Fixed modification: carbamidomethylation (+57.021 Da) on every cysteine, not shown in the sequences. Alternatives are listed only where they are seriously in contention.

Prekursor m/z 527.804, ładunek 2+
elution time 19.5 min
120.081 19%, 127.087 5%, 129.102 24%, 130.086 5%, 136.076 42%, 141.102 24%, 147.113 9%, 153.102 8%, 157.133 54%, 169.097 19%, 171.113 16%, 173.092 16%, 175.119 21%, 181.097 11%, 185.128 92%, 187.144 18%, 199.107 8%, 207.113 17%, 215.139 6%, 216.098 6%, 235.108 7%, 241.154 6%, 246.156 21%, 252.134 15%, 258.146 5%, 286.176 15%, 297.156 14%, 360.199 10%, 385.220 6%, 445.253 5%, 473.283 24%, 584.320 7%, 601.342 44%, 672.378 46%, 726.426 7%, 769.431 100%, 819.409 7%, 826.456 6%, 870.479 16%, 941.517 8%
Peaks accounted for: 175.119: y1+ +R, 246.156: y2+ +A, 360.199: y3+ +N, 473.283: y4+ +L, 601.342: y5+ +Q, 672.378: y6+ +A, 769.431: y7+ +P, 385.220: y7++, 870.479: y8+ +T, 941.517: y9+ +A, 185.128: b2+ +LA, 286.176: b3+ +T, 584.320: y5-NH3+, 157.133: a2+, 141.102: internal-PA-CO, 169.097: internal-PA, 171.113: internal-TP-CO, 173.092: internal-AT, 181.097: internal-TP-H2O, 199.107: internal-TP, 297.156: internal-PAQ
Suggested sequence: LATPAQLNAR
Estimated confidence: 0.99
Molecular formula: C45H79N15O14; Calculated monoisotopic mass: 1053.5931 Da; Share of listed intensity explained: 73%; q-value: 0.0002; Protein's organism: Gallus gallus; Measured neutral mass: 1053.593 Da

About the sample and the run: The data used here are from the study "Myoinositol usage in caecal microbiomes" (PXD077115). The sample analysed here came from Gallus gallus. The enzyme used for digestion was trypsin. Which instrument and fragmentation? Q Exactive HF and HCD.